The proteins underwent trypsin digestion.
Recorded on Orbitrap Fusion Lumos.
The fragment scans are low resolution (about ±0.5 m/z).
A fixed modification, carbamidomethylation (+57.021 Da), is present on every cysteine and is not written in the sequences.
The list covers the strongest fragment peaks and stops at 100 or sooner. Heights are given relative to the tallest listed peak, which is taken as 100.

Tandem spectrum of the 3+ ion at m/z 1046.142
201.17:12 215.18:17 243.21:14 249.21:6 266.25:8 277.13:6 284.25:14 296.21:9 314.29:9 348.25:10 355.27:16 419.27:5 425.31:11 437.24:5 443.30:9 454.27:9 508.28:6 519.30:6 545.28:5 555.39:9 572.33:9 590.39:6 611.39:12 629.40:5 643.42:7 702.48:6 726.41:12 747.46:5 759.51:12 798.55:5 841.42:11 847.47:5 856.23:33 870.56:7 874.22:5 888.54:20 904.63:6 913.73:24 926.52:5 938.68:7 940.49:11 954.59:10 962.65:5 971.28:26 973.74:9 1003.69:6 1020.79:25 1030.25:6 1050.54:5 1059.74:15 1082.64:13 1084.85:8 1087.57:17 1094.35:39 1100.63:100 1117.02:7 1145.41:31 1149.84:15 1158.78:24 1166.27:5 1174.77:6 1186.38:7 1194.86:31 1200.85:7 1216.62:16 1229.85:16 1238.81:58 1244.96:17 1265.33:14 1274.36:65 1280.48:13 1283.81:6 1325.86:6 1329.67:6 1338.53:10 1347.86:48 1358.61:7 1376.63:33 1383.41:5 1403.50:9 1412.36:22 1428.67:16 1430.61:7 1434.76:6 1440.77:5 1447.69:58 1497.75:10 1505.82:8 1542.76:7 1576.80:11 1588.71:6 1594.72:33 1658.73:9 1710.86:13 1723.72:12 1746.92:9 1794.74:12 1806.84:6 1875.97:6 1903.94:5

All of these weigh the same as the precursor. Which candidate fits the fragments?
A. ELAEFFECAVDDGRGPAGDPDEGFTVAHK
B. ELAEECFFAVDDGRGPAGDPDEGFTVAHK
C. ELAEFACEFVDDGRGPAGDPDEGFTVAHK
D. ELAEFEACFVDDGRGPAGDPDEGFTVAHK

It is C, ELAEFACEFVDDGRGPAGDPDEGFTVAHK.

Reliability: very high
Peak assignments:
- 284.25: y2
- 355.27: y3
- 454.27: y4
- 555.39: y5
- 702.48: y6
- 759.51: y7
- 888.54: y8
- 1003.69: y9
- 1100.63: y10
- 1440.77: y14
- 1497.75: y15
- 1710.86: y17
- 856.23: y17++
- 913.73: y18++
- 971.28: y19++
- 1020.79: y20++
- 1094.35: y21++
- 1158.78: y22++
- 1238.81: y23++
- 1274.36: y24++
- 1347.86: y25++
- 1412.36: y26++
- 1447.69: y27++
- 243.21: b2
- 314.29: b3
- 443.30: b4
- 590.39: b5
- 266.25: y2-H2O
- 437.24: y4-NH3
- 870.56: y8-H2O
- 1082.64: y10-H2O
- 904.63: y18-H2O++
- 1229.85: y23-H2O++
- 1265.33: y24-H2O++
- 296.21: b3-H2O
- 425.31: b4-H2O
- 572.33: b5-H2O
- 643.42: b6-H2O
- 1903.94: b18-H2O
- 215.18: a2